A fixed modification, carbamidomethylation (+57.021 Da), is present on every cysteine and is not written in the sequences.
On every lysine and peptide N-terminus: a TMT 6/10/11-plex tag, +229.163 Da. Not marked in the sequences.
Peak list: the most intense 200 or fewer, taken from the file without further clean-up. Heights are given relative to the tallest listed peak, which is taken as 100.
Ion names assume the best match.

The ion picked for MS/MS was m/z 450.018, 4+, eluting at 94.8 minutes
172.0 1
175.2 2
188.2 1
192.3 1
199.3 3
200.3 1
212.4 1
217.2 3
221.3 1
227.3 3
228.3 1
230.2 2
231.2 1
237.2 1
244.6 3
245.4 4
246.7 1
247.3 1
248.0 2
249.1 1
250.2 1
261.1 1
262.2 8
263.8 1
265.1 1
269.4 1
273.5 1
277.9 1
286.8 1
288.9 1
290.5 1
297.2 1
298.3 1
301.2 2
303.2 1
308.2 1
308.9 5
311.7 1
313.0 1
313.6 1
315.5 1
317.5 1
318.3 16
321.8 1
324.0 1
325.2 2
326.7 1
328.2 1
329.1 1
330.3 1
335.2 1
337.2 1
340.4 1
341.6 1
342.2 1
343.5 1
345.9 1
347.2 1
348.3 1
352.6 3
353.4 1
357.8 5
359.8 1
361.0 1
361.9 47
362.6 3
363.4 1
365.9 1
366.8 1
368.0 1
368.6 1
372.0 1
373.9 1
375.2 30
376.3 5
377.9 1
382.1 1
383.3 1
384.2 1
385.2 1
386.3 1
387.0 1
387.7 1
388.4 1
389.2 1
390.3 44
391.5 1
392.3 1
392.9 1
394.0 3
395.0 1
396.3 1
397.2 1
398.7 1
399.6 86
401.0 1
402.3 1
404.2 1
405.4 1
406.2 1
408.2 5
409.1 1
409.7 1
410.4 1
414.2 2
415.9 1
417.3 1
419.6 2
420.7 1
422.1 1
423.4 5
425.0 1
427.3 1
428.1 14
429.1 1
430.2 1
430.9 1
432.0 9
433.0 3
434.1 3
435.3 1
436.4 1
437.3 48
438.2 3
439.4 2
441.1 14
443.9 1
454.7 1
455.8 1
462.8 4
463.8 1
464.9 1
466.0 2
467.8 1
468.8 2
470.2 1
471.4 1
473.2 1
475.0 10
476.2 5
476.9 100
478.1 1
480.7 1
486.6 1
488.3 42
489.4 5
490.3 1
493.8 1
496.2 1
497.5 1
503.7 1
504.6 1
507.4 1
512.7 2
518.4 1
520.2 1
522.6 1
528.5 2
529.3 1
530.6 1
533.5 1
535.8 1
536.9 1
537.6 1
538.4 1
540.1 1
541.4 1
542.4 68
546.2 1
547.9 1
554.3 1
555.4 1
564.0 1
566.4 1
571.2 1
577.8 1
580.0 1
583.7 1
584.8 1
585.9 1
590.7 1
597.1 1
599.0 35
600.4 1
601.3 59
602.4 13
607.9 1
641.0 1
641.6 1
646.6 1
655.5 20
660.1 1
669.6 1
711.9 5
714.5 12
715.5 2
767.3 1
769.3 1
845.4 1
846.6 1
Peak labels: 262.2 -> y2 +SR | 375.2 -> y3 +L | 488.3 -> y4 +L | 601.3 -> y5 +L | 301.2 -> y5(2+) | 714.5 -> y6 +L | 357.8 -> y6(2+) | 423.4 -> y7(2+) +M | 408.2 -> b5(2+) | 476.9 -> b6(2+) +H | 318.3 -> b6(3+) | 542.4 -> b7(2+) +M | 361.9 -> b7(3+) | 599.0 -> b8(2+) +L | 399.6 -> b8(3+) | 655.5 -> b9(2+) +L | 437.3 -> b9(3+) | 711.9 -> b10(2+) +L | 475.0 -> b10(3+) | 376.3 -> y3 isotope | 489.4 -> y4 isotope | 602.4 -> y5 isotope | 715.5 -> y6 isotope
Candidates, best first:
#1 RGQPFHMLLLLSR	very high, 99%
Modified residues: only the fixed ones
Calculated mass: 1796.0446 Da
Bond coverage: 7 of 12
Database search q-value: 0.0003
Taxon: Homo sapiens

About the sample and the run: Material from Homo sapiens was analysed. Conditions of this sample: material: cells; health: high grade serous ovarian cancer; extract: acetyl-lysine peptide enrichment (acetylome); multiplexed conditions: cell line pairs (platinum-sensitive and resistant), carboplatin 8 h, 24 h or vehicle, plus bridge channel. The digestion used trypsin. Precursors were fragmented using CID; instrument: Orbitrap Fusion. Fragments were measured at unit resolution, so match them within 0.5 m/z.